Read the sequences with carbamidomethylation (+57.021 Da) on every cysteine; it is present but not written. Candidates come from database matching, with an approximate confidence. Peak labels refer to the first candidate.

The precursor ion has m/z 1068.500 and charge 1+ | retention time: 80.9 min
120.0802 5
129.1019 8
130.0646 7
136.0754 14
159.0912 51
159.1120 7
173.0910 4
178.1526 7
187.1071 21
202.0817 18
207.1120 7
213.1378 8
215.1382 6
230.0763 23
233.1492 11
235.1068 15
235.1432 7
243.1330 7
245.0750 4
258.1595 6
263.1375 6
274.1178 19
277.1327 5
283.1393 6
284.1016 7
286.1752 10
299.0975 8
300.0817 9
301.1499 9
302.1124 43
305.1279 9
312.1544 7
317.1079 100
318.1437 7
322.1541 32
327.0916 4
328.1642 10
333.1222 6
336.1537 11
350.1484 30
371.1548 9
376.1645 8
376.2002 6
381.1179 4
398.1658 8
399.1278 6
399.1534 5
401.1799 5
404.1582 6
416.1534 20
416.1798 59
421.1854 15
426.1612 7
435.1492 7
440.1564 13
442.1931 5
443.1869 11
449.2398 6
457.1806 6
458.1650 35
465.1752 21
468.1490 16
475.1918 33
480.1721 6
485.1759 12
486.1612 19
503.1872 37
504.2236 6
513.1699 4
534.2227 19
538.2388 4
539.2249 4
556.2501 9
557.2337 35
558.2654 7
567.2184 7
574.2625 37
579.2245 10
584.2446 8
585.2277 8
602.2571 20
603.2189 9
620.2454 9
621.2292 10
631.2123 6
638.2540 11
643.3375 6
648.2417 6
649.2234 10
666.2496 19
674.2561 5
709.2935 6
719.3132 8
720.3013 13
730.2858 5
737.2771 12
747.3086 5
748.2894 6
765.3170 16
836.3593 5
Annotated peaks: 233.1492 y2 +TL | 187.1071 b2 +VS | 301.1499 b3 +N | 416.1798 b4 +D | 602.2571 b5 +W | 765.3170 b6 +Y | 836.3593 b7 +A | 215.1382 y2-H2O | 286.1752 y3-H2O | 449.2398 y4-H2O | 398.1658 b4-H2O | 399.1534 b4-NH3 | 584.2446 b5-H2O | 585.2277 b5-NH3 | 747.3086 b6-H2O | 748.2894 b6-NH3 | 159.1120 a2 | 574.2625 a5 | 136.0754 Imm-Y | 159.0912 Imm-W
Leading candidate: VSNDWYATL (confidence 99%)
Modified residues: none
Molecular formula: C49H69N11O16
Monoisotopic mass: 1067.4924 Da
Share of listed intensity explained: 24%
Backbone bonds with an ion: 6 of 8
Order not fixed by the main ion series: V1-S2, T8-L9

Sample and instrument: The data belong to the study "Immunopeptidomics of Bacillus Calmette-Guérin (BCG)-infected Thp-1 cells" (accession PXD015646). Sample details: organism: Homo sapiens infected with Mycobacterium bovis BCG; strain: THP-1; material: macrophage-like cells (PMA-differentiated); treatment: infection with BCG-GFP; extract: HLA class I-bound peptides (W6/32 immunoprecipitation); fraction: pooled odd HPLC fractions. Protease digestion: not performed. Data were collected on Orbitrap Fusion Lumos.